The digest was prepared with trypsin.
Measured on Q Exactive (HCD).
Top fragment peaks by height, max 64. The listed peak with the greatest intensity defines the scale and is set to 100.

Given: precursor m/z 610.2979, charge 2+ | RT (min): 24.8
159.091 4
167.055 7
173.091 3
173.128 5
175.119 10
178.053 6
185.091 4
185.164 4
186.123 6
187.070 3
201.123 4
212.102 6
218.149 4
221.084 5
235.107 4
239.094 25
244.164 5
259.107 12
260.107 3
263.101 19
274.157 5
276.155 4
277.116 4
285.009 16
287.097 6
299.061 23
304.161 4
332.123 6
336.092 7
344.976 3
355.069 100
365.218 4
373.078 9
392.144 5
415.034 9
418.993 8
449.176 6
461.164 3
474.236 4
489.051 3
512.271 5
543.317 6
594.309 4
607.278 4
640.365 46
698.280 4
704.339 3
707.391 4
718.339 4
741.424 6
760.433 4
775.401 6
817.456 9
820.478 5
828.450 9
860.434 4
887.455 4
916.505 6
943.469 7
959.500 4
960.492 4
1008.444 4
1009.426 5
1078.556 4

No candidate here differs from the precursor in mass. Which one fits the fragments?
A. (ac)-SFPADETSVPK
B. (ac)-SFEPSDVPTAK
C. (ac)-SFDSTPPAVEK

C fits best. b and y ions matched: 3 for A, 3 for B and 8 for C.

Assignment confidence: 99%
Fragment ions:
  640.365 y6
  259.107 b2-H2O
  828.450 y8
  943.469 y9
  741.424 y7
  543.317 y5
  392.144 b3
  276.155 y2
  277.116 b2
  461.164 b4-H2O